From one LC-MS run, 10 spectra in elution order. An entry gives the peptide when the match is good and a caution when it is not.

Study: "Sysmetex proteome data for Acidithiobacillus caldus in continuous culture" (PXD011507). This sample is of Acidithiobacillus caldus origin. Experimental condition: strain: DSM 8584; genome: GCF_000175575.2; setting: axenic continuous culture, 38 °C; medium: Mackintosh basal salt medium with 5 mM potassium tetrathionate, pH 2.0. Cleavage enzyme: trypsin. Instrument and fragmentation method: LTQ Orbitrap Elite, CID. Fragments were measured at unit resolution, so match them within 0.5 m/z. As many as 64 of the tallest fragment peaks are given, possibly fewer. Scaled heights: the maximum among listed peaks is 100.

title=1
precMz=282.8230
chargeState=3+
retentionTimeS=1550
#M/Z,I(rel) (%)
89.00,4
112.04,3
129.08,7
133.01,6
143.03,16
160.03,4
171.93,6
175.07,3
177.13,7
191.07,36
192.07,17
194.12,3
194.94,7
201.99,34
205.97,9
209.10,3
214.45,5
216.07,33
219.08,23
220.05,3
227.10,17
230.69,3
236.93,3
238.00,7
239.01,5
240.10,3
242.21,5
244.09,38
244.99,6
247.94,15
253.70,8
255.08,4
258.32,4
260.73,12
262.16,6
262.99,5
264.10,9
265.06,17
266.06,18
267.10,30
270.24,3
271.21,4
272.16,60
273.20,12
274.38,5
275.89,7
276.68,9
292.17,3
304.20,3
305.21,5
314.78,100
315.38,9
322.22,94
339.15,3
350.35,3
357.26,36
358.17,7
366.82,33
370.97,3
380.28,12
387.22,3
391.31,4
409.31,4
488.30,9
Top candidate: SMLKDPR (confidence 90%)
Modifications: none; Precursor error: +5.0 ppm; From protein: SCP-2 sterol transfer family protein (BAE27_11740, A0A1E7YL03)
Identified fragments:
175.07 → y1
272.16 → y2
387.22 → y3
314.78 → y5^2
380.28 → y6^2
219.08 → b2
191.07 → a2

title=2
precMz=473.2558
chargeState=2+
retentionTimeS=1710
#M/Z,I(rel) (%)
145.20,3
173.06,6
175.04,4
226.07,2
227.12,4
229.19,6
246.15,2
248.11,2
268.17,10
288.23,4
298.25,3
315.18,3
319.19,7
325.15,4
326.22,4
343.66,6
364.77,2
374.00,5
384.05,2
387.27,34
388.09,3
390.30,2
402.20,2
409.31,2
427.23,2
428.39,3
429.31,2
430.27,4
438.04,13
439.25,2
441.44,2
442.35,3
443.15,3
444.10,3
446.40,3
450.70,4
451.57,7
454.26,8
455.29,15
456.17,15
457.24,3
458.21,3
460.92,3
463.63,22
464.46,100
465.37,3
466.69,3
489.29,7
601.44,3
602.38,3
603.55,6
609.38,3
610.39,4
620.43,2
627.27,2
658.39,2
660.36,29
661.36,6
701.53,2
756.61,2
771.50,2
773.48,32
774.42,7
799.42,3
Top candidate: ATLGNGIGDK (confidence 98%)
Modifications: none; Precursor error: +4.6 ppm; From protein: Pilus assembly protein PilP (BAE27_14555, A0A1E7YJC8)
Identified fragments:
319.19 → y3
489.29 → y5
660.36 → y7
773.48 → y8
387.27 → y8^2
438.04 → y9^2
173.06 → b2
799.42 → b9
268.17 → b3-H2O
325.15 → b4-H2O
609.38 → b7-H2O
610.39 → b7-NH3
145.20 → a2
315.18 → a4
464.46 → parent-H2O^2
661.36 → y7 13C
774.42 → y8 13C

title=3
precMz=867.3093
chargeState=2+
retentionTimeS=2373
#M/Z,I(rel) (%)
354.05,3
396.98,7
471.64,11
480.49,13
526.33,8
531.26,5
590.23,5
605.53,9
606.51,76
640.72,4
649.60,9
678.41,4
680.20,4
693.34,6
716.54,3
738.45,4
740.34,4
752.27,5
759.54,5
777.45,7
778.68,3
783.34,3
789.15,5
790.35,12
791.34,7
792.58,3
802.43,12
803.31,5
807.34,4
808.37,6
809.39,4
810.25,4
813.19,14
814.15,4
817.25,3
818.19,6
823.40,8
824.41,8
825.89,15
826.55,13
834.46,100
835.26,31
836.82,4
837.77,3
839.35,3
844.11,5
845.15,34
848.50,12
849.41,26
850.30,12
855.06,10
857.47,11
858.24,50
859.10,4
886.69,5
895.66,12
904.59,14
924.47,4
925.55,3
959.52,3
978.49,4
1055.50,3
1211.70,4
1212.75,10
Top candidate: unidentified

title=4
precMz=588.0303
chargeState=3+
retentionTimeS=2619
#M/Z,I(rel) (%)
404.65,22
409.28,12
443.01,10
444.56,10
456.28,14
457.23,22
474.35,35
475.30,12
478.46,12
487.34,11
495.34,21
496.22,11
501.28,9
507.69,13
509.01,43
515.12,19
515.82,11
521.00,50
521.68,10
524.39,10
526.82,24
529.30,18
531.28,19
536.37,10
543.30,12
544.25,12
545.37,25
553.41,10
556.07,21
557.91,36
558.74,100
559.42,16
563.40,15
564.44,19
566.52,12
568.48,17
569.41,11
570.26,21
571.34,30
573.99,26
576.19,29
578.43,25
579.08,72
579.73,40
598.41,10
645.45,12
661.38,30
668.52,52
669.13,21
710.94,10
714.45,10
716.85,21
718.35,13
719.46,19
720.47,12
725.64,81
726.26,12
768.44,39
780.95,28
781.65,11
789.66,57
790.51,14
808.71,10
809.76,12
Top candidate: ALQNPKRPLVAIVAGSK (confidence 55%)
Identified fragments:
645.45 → y7
556.07 → y11^2
668.52 → y13^2
725.64 → y14^2
789.66 → y15^2
524.39 → b5
559.42 → b10^2

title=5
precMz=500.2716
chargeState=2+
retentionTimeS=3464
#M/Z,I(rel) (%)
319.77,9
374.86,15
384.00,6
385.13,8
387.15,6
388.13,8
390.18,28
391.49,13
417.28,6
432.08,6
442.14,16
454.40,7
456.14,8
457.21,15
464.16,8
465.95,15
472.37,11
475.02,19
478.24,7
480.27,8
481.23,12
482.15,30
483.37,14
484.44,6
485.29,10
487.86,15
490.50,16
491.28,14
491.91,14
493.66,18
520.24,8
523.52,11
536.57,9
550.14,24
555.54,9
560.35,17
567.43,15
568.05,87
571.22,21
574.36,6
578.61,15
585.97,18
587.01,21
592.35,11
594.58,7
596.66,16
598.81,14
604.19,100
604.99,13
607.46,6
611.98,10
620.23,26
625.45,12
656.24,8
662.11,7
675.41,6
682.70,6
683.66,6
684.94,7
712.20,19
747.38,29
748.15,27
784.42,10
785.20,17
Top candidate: none found

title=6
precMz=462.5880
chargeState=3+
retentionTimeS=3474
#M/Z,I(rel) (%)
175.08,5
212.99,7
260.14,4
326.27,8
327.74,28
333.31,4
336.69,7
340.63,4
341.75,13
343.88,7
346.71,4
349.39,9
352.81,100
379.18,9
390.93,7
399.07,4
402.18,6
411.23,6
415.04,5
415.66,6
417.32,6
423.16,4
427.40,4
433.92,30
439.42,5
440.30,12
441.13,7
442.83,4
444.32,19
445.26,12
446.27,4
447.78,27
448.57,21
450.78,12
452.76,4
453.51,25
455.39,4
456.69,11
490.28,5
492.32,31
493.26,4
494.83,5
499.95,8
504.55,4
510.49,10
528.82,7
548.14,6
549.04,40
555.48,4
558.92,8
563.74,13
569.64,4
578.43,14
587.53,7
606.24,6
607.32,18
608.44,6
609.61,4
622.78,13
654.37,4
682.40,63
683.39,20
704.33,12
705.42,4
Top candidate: FLRQHPDLFGR (confidence 95%)
Modifications: none; Precursor error: +4.2 ppm; From protein: Alpha-glucan phosphorylase (BAE27_13410, A0A1E7YJX5)
Identified fragments:
175.08 → y1
379.18 → y3
492.32 → y4
607.32 → y5
704.33 → y6
352.81 → y6^2
563.74 → y9^2
417.32 → b3
682.40 → b5
341.75 → b5^2
447.78 → b7^2
456.69 → parent-H2O^3
493.26 → y4 13C
608.44 → y5 13C
683.39 → b5 13C
705.42 → y6 13C

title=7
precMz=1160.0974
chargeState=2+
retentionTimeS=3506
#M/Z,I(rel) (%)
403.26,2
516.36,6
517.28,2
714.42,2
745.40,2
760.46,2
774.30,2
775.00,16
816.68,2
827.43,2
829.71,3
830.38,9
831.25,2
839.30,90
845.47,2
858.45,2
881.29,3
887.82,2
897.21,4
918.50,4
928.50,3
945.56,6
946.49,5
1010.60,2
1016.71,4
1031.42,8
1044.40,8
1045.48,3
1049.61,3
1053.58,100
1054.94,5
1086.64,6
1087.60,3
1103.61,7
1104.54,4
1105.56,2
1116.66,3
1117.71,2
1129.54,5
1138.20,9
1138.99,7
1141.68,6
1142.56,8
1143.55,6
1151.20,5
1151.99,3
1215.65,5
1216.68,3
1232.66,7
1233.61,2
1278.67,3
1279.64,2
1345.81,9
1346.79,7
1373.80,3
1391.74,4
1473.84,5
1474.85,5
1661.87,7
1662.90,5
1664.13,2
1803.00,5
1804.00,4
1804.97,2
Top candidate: VDTLVDERLTQMGTAQAMALR (confidence 98%)
Modifications: none; Precursor error: +3.4 ppm; From protein: Transaldolase (tal, A0A1E7YSH5)
Identified fragments:
760.46 → y7
918.50 → y9
1049.61 → y10
1278.67 → y12
1391.74 → y13
839.30 → y15^2
928.50 → b8
1142.56 → b10
1031.42 → y10-H2O
830.38 → y15-H2O^2 or y15-NH3^2
1151.20 → parent-H2O^2
1143.55 → b10 13C
1279.64 → y12 13C

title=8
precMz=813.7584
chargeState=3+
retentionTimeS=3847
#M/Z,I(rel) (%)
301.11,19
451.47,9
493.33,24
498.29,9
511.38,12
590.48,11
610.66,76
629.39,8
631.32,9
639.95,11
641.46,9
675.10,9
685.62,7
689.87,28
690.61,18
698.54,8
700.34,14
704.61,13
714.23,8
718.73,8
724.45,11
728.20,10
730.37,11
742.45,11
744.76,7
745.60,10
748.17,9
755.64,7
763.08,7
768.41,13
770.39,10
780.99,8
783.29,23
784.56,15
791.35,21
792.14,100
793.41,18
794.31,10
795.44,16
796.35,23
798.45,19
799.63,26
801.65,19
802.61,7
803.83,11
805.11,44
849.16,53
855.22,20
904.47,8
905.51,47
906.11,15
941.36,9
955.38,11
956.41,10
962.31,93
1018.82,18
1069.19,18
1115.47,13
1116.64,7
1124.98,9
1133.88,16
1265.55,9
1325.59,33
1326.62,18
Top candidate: unknown

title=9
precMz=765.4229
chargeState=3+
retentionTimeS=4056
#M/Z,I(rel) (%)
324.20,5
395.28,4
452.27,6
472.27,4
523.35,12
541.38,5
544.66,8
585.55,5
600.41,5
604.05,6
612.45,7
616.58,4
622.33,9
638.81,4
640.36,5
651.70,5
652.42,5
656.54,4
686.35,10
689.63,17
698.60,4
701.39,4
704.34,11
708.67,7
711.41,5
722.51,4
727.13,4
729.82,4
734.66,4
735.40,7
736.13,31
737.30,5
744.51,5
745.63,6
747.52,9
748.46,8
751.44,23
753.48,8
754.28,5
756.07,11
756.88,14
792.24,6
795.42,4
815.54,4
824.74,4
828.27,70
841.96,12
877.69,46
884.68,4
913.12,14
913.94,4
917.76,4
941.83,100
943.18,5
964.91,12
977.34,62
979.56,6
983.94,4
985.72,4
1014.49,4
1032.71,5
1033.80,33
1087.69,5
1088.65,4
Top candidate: EVLAGAVPAEVIGRLEQGAASTR (confidence 90%)
Modifications: none; Precursor error: +3.4 ppm
Identified fragments:
828.27 → y16^2
877.69 → y17^2
913.12 → y18^2
941.83 → y19^2
977.34 → y20^2
1033.80 → y21^2
689.63 → y21^3
541.38 → b6
640.36 → b7
324.20 → b3-H2O
452.27 → b5-H2O
523.35 → b6-H2O
622.33 → b7-H2O or y19-H2O^3

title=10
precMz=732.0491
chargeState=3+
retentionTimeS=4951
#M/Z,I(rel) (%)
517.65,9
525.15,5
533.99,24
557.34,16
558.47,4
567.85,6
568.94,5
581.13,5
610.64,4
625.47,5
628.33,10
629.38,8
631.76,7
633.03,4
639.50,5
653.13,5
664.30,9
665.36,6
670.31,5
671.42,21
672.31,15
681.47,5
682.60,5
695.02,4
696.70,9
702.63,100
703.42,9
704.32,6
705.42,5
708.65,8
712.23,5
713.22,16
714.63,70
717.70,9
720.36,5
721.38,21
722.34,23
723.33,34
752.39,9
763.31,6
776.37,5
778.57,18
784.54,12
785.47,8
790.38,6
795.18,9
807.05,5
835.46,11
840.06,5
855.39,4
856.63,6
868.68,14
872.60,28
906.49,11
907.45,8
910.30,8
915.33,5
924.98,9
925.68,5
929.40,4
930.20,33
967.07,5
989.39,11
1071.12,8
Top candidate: NPLLDQAEAGGEFVFFIQKA (confidence 60%)
Identified fragments:
722.34 → y13^2
681.47 → b6
752.39 → b7
533.99 → b11^2
721.38 → b14^2
795.18 → b15^2
868.68 → b16^2
924.98 → b17^2
989.39 → b18^2
835.46 → y7-NH3
664.30 → b6-NH3